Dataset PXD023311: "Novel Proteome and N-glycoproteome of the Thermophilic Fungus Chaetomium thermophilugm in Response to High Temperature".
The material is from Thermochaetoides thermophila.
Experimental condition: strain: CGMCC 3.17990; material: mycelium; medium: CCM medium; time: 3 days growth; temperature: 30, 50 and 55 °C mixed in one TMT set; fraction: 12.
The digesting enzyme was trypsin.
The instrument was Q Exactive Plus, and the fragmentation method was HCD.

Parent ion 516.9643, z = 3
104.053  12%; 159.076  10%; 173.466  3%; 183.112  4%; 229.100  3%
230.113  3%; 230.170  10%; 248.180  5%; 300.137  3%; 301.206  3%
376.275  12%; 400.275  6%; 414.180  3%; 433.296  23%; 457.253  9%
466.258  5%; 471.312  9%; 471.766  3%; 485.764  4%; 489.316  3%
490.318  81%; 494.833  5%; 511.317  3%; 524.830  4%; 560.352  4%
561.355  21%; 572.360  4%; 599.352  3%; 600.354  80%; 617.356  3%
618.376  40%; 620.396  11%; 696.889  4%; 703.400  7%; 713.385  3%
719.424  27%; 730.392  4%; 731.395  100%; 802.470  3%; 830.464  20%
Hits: {"[TMT6plex]-AVAEMVTGAGGK[TMT6plex]": "99%"}
PTMs: a TMT 6/10/11-plex tag on the N-terminus and a TMT 6/10/11-plex tag on K12
Elemental formula: C61[13C]8H119N15[15N]2O20S
Monoisotopic mass: 1547.8747 Da
Bond coverage: 11 of 11
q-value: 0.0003
From protein: Putative ATP-binding cassette (ABC) transporter protein (CTHT_0046530, G0S9N5)
Order not fixed by the main ion series: none
Peaks accounted for: 376.275: y1, 433.296: y2, 490.318: y3, 561.355: y4, 618.376: y5, 719.424: y6, 301.206: b1, 400.275: b2, 471.312: b3, 600.354: b4, 731.395: b5, 830.464: b6, 713.385: b5-H2O, 572.360: a4, 703.400: a5, 802.470: a6, 159.076: int(TG), 230.113: int(TGA), 104.053: immonium M, 230.170: intact tag